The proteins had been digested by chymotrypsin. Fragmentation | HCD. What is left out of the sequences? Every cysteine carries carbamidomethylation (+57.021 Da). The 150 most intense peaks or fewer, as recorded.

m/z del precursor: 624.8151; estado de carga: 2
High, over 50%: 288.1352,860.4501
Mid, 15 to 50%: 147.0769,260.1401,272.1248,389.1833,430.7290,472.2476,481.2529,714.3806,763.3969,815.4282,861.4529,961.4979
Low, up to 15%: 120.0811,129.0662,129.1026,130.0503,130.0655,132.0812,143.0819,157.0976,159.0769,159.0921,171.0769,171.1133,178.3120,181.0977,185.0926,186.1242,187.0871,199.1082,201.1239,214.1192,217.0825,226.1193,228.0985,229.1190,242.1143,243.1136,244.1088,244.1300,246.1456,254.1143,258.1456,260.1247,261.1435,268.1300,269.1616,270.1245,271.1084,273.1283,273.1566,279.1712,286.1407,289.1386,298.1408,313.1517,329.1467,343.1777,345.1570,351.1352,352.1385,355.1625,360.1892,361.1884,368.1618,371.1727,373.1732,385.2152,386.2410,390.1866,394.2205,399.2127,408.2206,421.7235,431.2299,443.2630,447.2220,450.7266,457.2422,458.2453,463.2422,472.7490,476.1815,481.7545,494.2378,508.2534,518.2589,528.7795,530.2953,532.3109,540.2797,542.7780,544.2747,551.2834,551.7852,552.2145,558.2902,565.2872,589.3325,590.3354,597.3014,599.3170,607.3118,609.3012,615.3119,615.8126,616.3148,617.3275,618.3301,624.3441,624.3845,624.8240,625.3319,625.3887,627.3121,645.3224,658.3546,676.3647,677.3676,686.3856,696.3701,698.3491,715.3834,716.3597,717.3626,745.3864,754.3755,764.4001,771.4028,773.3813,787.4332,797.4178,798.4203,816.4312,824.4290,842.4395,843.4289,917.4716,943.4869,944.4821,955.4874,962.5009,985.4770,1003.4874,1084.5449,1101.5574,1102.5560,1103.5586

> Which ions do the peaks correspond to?
y9 860.4501
b2 288.1352
a2 260.1401
y10 961.4979
y9^2 430.7290
y10-H2O^2 472.2476
y9+i 861.4529
y1 147.0769
b3 389.1833
y8 763.3969
PSS internal 272.1248
y10^2 481.2529
PSSGK internal 457.2422
y7 676.3647
y10+i 962.5009
y6 589.3325
y1-NH3 130.0503
y9^2+i 431.2299
y1-H2O 129.0662
y10-H2O^2+i 472.7490
b2+i 289.1386
y2 246.1456
y9-H2O 842.4395
y10^2+i 481.7545
TP internal 199.1082
a2+i 261.1435
PSSGKS internal 544.2747
y8+i 764.4001
y10-H2O 943.4869
immonium W 159.0921
b11 1102.5560
AV internal 171.1133
y9-NH3 843.4289
b10 1003.4874
y5 532.3109
PS internal 185.0926
b3+i 390.1866
y7+i 677.3676
y8-H2O 745.3864
y11-H2O^2 565.2872
b2-H2O 270.1245
SGK internal 273.1566
TP-H2O internal 181.0977
b11-H2O 1084.5449
SA internal 159.0769
a3 361.1884
PSS-H2O internal 254.1143
y2-NH3 229.1190
PSSGK internal+i 458.2453
y9-H2O^2 421.7235
PSSG internal 329.1467
TPS-H2O internal 268.1300
b10-H2O 985.4770
y10-H2O+i 944.4821
GK internal 186.1242
PS-CO internal 157.0976
y6+i 590.3354
SSGK internal 360.1892
TPS internal 286.1407
b11+i 1103.5586
PSS internal+i 273.1283
b3-H2O 371.1727
SAV internal 258.1456
y7-H2O 658.3546
KSAV internal 386.2410
TPSS internal 373.1732
b11-H2O^2 542.7780

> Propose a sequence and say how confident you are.
1. TWTPSSGKSAVQ - firm

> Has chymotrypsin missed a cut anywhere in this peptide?
It contains 1, located after W2.

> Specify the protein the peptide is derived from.
Immunoglobulin heavy constant alpha 1 (IGHA1, P01876), residues 161 to 172 (shared; other genes: 1).